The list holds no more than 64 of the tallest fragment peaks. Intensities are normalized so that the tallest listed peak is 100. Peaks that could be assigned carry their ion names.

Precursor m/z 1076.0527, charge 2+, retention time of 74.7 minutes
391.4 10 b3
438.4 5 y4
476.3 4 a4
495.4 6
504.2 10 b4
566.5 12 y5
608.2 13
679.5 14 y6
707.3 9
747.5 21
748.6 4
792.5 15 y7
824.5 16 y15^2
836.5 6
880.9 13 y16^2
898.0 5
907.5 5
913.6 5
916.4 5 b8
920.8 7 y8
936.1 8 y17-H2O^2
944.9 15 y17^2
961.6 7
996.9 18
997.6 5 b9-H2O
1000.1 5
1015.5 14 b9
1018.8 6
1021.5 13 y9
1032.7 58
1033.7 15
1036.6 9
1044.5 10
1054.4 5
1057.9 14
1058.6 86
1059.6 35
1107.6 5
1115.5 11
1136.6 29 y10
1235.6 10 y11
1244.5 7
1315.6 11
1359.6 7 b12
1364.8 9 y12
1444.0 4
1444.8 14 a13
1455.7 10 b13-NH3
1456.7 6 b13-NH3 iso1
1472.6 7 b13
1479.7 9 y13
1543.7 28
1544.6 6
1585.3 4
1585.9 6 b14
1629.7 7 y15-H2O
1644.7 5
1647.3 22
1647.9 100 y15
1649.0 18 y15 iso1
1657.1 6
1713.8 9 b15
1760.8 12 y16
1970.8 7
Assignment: YVQLPADEVDTQLLQDAAR[Label:13C(6)] 99%
Modifications: a heavy SILAC label on R19
Calculated monoisotopic mass: 2150.0951 Da
Share of listed intensity explained: 48%
Residues the ladder does not order: Y1-V2, P5-A6, D16-R19

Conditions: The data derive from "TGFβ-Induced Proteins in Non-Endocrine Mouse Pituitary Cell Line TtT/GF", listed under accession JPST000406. Sample source (organism): Mus musculus. TtT/GF cells SILAC-labelled (light Arg/Lys vs 13C6 Arg/Lys); vehicle (light) mixed with TGFβ or SB431542 (heavy) samples; proteins fractionated into about 24 fractions; LC-MS/MS on LTQ Orbitrap. Sample details: strain: TtT/GF; material: cultured cells; silac mix: vehicle (light) and SB431542 TGFβ receptor I inhibitor (heavy); fraction: fraction 1. Peptides were produced with trypsin as the protease. Spectrometer: LTQ Orbitrap. Fragment m/z values are accurate only to about 0.5.